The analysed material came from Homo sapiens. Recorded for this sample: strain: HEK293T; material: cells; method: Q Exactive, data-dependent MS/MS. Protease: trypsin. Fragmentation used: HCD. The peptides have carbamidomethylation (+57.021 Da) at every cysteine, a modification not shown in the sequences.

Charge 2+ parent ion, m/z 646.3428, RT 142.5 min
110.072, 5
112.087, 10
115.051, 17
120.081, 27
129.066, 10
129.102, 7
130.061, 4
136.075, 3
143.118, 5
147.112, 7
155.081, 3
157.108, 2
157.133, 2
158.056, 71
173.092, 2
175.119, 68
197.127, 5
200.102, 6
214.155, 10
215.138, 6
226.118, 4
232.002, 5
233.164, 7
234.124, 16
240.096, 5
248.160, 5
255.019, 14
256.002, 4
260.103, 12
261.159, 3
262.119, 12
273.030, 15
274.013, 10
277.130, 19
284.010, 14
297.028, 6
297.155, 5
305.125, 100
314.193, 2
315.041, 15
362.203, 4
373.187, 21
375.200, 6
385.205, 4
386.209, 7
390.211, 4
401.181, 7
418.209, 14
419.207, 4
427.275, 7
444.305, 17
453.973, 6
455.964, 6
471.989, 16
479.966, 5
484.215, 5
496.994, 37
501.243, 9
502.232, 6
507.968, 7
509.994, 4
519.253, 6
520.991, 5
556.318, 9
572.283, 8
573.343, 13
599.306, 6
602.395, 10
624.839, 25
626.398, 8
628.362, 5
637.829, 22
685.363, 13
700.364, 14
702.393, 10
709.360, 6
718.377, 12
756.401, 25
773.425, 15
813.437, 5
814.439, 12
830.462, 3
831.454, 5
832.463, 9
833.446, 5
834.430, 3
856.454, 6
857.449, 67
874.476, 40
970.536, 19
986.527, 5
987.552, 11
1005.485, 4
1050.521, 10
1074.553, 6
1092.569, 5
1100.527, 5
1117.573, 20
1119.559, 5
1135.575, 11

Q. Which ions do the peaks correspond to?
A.
175.119	y1
444.305	y3
573.343	y4
702.393	y5
773.425	y6
874.476	y7
987.552	y8
158.056	b1
305.125	b2
418.209	b3
519.253	b4
1117.573	b9
157.108	y1-H2O
314.193	y2-NH3
427.275	y3-NH3
556.318	y4-NH3
685.363	y5-NH3
756.401	y6-NH3
856.454	y7-H2O
857.449	y7-NH3
970.536	y8-NH3
401.181	b3-NH3
501.243	b4-H2O
502.232	b4-NH3
572.283	b5-H2O
1100.527	b9-NH3
130.061	a1
277.130	a2
390.211	a3
637.829	prec-NH3++
155.081	internal-TA-H2O
173.092	internal-TA
197.127	internal-IT-H2O
215.138	internal-IT
233.164	internal-FI-CO
261.159	internal-FI
112.087	imm R-NH3
120.081	imm F

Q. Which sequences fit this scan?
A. {"(+43.01)-NFITAEELRR": "99%"}

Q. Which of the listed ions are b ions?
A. b1, b2, b3, b4 and b9.

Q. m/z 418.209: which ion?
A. The ion b3 accounts for m/z 418.209: the first 3 residues (NFI), charge 1+.

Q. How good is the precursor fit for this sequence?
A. m/z (calc) = 646.3413; error = +2.3 ppm.